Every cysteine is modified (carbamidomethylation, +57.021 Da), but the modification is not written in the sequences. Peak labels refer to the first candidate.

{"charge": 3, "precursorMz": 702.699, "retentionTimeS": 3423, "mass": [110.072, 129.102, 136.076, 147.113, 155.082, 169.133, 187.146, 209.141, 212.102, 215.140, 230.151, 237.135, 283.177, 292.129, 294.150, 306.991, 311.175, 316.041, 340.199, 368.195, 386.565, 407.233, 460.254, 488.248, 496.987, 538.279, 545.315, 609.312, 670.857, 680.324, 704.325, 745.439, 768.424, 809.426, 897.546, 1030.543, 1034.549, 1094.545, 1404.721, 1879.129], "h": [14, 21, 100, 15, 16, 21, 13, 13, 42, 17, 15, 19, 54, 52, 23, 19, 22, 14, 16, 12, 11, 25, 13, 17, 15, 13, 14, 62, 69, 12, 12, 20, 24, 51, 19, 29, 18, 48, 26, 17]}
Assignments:
136.08,imm. Y
609.31,y5
292.13,b3
809.43,y7
1094.55,y10
212.10,internal PGG
1030.54,y10-CH4SO
1404.72,y14
407.23,y3
294.15,y2
311.18,internal VPGG
129.10,y1-H2O
488.25,b5-H2O
215.14,internal IT
155.08,internal PG
147.11,y1
230.15,y2-CH4SO
545.32,y5-CH4SO
187.15,internal IT-CO
538.28,y4
368.20,internal PGGVG
Likeliest peptide: AGYITPVPGGVGPMTVAMLM[Oxidation]K, 90%
Elemental formula: C94H156N22O26S3
Monoisotopic mass: 2105.0723 Da
Explained intensity: 61%
Source protein: Bifunctional methylenetetrahydrofolate dehydrogenase/cyclohydrolase, mitochondrial (MTHFD2, P13995)
Protein's organism: Homo sapiens
Stretches of unproven order: A1-Y3, I4-V7, P8-V11, G12-M14, T15-V16

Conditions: Taxon: Homo sapiens. The digesting enzyme was trypsin. Fragmentation was done with HCD.